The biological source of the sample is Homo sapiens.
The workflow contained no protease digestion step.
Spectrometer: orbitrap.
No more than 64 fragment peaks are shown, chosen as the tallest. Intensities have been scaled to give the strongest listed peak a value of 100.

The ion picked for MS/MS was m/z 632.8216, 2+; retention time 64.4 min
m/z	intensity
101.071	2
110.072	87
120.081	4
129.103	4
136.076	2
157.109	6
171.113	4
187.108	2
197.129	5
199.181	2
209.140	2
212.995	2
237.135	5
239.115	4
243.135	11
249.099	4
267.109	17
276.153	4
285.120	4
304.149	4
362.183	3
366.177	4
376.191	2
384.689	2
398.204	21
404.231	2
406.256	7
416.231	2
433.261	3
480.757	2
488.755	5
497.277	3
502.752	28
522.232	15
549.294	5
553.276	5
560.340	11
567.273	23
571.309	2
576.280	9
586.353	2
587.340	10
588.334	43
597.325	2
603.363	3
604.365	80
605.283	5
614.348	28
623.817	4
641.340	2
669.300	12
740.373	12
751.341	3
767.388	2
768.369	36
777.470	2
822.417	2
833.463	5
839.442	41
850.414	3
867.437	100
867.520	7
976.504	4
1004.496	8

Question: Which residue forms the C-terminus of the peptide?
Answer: Leucine or isoleucine, L/I.

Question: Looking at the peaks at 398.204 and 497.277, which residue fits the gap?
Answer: The interval measures 99.073 and matches valine (V), residue mass 99.068.

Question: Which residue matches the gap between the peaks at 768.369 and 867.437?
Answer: That is a gap of 99.068, so it matches valine (V) (residue mass 99.068).

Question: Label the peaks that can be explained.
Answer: 867.437 -> b7 | 110.072 -> imm(H) | 839.442 -> a7 | 768.369 -> b6 | 502.752 -> b8^2 | 567.273 -> b9^2 | 398.204 -> y3 | 267.109 -> internal-HE | 522.232 -> b4 | 740.373 -> a6 | 669.300 -> b5 | 243.135 -> y2-18 | 1004.496 -> b8 | 237.135 -> internal-VH | 623.817 -> p-18^2 | 976.504 -> a8 | 249.099 -> internal-HE-18 | 366.177 -> internal-VHE | 239.115 -> internal-HE-28 | 120.081 -> imm(F) | 850.414 -> b7-17 | 497.277 -> y4 | 751.341 -> b6-17 | 136.076 -> imm(Y) | 384.689 -> b6^2 | 209.140 -> internal-VH-28

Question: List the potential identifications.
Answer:
- RYSDFVVHEI (almost certain)

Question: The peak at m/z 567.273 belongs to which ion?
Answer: The ion b9^2 accounts for m/z 567.273: the first 9 residues (RYSDFVVHE), charge 2+.